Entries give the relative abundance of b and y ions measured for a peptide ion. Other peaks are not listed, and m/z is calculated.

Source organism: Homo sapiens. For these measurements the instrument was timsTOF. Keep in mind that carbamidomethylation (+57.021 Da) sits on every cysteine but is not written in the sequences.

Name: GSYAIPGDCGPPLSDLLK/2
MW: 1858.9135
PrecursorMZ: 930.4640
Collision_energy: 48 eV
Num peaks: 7
308.124 67 b3
379.161 100 b4
492.245 35 b5
882.529 50 y8
939.551 24 y9
1099.582 65 y10
1368.683 35 y13

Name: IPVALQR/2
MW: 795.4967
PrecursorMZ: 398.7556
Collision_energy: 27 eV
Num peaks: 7
303.178 18 y2
381.250 27 b4
416.262 42 y3
487.299 94 y4
494.334 33 b5
586.367 100 y5
683.420 92 y6

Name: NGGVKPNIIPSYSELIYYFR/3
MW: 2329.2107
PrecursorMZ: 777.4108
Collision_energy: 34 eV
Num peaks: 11
485.251 52 y3
627.314 47 y9^2+
648.314 36 y4
670.830 31 y10^2+
719.356 53 y11^2+
761.398 64 y5
775.898 100 y12^2+
874.482 10 y6
1090.557 52 y8
1340.652 42 y10
1437.705 39 y11

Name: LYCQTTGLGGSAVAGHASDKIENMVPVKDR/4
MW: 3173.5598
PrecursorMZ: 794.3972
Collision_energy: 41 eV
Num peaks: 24
277.155 60 b2
357.219 55 y6^2+
418.241 40 y3
437.185 29 b3
517.309 35 y4
544.282 35 y9^2+
565.244 61 b4
614.362 55 y5
664.871 58 y11^2+
666.292 40 b5
713.430 19 y6
824.361 24 b7
844.471 25 y7
869.949 83 y15^2+
898.460 44 y16^2+
933.978 68 y17^2+
958.514 9 y8
983.512 62 y18^2+
1019.031 34 y19^2+
1062.547 39 y20^2+
1087.556 100 y9
1119.568 17 y22^2+
1200.641 22 y10
1255.145 7 y25^2+

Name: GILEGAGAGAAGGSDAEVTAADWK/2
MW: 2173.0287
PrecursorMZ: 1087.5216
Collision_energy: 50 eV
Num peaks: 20
284.197 44 b3
413.239 17 b4
448.219 67 y3
519.256 48 y4
541.298 72 b6
590.293 54 y5
598.320 39 b7
691.341 40 y6
726.378 100 b9
790.409 48 y7
797.415 53 b10
868.452 48 b11
925.474 63 b12
982.495 40 b13
990.489 65 y9
1069.527 61 b14
1255.591 50 b16
1306.591 45 y13
1377.628 39 y14
1448.665 25 y15

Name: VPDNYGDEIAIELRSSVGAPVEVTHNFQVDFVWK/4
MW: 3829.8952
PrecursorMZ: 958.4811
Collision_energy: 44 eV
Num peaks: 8
646.283 55 b6
880.429 26 b16^2+
958.473 15 b18^2+
958.489 100 y16^2+
1187.558 73 b11
1201.616 36 y21^2+
1420.701 44 y11
1519.746 43 b28^2+

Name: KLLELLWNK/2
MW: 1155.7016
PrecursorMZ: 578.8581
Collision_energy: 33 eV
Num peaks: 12
261.156 96 y2
355.270 40 b3
447.235 100 y3
560.319 74 y4
597.397 43 b5
673.403 83 y5
710.481 78 b6
802.446 84 y6
896.560 59 b7
915.530 97 y7
1010.603 40 b8
1028.614 64 y8

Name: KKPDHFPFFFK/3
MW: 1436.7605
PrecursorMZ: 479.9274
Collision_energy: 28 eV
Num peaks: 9
294.181 28 y2
441.250 45 y3
485.253 70 y7^2+
542.766 100 y8^2+
591.293 65 y9^2+
606.336 22 b5
655.340 35 y10^2+
685.371 57 y5
832.439 82 y6

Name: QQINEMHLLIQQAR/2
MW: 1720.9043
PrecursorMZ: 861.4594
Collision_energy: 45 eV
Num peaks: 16
257.124 54 b2
374.215 66 y3
502.273 81 y4
613.294 56 b5
615.357 79 y5
728.441 75 y6
744.334 83 b6
841.525 100 y7
881.393 35 b7
978.584 57 y8
994.477 46 b8
1109.625 63 y9
1220.646 31 b10
1238.667 40 y10
1352.710 35 y11
1465.794 50 y12